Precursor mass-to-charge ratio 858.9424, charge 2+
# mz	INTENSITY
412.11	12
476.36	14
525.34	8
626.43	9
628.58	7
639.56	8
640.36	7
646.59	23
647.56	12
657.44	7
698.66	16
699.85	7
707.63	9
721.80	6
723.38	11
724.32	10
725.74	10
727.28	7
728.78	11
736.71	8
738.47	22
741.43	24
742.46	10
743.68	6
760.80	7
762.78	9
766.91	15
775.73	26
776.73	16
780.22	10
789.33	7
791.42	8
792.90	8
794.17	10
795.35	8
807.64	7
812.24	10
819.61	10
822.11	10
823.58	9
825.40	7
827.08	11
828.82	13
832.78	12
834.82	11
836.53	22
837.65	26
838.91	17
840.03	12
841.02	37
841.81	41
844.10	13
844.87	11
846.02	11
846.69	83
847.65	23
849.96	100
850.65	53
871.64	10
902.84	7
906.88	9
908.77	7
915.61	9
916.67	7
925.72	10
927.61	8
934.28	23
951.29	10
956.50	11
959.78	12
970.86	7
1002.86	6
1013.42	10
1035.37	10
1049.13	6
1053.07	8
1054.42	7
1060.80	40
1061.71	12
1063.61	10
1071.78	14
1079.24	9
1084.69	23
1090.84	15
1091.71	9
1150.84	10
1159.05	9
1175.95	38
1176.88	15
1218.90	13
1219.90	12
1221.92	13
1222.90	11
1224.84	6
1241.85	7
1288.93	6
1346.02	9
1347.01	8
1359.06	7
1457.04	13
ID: QDQGLDTIAEGLSTLR [firm, 99%]
Formula: C71H121N21O28
Calculated monoisotopic mass: 1715.8690 Da
Error: +0.7 ppm
Bond coverage: 9 of 15
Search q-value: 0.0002
Measured neutral mass: 1715.870 Da
Residues whose order the peaks leave open: Q1-Q3, G11-L12, S13-R16
Explained peaks:
y4	476.36
b5-NH3	525.34
y6-H2O	628.58
b6-H2O	639.56
y6	646.59
y6 iso1	647.56
b6	657.44
b7-NH3	741.43
b7-NH3 iso1	742.46
y7	775.73
y7 iso1	776.73
y8	846.69
y8 iso1	847.65
precursor-H2O^2	849.96
b8	871.64
y9	959.78
y10	1060.80
y10 iso1	1061.71
b10	1071.78
y11	1175.95
y11 iso1	1176.88
b12-NH3	1224.84
b12	1241.85
y12	1288.93
y13	1346.02
y13 iso1	1347.01

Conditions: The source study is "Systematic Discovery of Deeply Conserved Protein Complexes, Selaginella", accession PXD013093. Sample origin: Selaginella moellendorffii. Conditions of this sample: run type: fraction series; material: green tissue; extract: native protein extract, size exclusion chromatography; fraction: SEC fraction 03. The proteins underwent trypsin digestion. MS instrument: Orbitrap Fusion Lumos. Low-resolution MS/MS; allow 0.5 m/z on fragment masses.